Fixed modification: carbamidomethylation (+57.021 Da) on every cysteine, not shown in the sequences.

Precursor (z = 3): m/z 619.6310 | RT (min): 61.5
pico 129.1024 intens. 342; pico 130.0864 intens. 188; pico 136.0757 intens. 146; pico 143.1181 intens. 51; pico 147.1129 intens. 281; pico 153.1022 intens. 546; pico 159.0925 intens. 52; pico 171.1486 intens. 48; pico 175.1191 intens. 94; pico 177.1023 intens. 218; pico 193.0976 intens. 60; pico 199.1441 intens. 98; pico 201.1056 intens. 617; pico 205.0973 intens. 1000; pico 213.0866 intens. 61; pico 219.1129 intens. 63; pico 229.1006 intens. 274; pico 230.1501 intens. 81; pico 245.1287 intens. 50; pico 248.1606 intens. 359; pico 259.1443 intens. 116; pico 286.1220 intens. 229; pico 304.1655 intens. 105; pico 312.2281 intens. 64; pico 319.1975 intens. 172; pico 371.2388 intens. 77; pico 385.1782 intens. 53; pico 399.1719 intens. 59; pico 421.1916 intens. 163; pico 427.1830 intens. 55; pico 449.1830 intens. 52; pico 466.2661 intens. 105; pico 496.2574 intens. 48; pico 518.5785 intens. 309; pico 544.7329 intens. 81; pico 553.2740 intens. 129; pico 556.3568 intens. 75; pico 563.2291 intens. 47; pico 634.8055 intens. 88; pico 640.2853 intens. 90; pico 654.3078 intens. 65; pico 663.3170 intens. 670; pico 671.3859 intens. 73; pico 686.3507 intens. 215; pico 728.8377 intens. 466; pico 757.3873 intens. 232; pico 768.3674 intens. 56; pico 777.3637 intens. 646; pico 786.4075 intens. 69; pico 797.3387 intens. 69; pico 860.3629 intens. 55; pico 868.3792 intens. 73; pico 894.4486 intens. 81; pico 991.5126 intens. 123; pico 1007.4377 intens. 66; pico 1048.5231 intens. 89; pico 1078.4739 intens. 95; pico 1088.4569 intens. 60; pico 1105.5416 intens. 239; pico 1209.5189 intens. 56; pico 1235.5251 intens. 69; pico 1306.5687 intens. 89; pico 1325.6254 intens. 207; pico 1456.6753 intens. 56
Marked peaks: y1 147.1129, y2 248.1606, y3 319.1975, y4 466.2661, y6 686.3507, y7 757.3873, y8 894.4486, y9++ 496.2574, y10 1048.5231, y11 1105.5416, y11++ 553.2740, y12++ 634.8055, y13 1325.6254, y13++ 663.3170, y14 1456.6753, y14++ 728.8377, y15++ 777.3637, y15+++ 518.5785, b2 205.0973, b3 304.1655, y1-H2O 129.1024, y1-NH3 130.0864, y2-H2O 230.1501, y13-H2O++ 654.3078, a2 177.1023, int. PM-CO 201.1056, int. FA 219.1129, int. PM 229.1006, int. PMG 286.1220, int. PMGY 449.1830, int. PMGYGG 563.2291, Y immonium 136.0757
Putative peptide: FGVPMGYGGPHAGYFATK (near certain)
Modifications: none
Share of listed intensity explained: 73%
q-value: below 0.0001

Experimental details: The sample comes from Myxococcus xanthus DK 1622. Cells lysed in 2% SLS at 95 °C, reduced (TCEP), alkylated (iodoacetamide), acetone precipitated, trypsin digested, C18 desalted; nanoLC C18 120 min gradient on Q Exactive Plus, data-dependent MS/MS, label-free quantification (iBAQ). Experimental condition: strain: DK1622 derivative. Enzymatic digestion was performed using trypsin.